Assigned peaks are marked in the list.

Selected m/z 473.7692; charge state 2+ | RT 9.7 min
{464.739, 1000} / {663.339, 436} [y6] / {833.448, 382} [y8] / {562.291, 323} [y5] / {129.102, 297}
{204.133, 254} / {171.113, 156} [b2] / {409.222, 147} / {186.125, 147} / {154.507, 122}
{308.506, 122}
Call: IGLTSTAQR (very strong, 99%)
Modified residues: none
Calculated monoisotopic mass: 945.5243 Da
Precursor mass error: -0.5 ppm
Intensity explained: 38%
Taxon: Eubacterium maltosivorans
Observed mass: 945.524 Da
Residues whose order the peaks leave open: S5-R9

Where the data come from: Sample species: Eubacterium maltosivorans. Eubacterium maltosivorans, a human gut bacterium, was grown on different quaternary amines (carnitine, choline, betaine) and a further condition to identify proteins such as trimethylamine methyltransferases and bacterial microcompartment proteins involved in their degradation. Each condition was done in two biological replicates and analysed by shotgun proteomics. Sample details: material: cells; medium: basal medium with 2.5 g/L peptone and 2.5 g/L yeast extract; treatment: betaine; dose: 20 mM; time: late exponential phase. Digestion was done with trypsin. Run on Orbitrap Exploris 480, fragmented with HCD.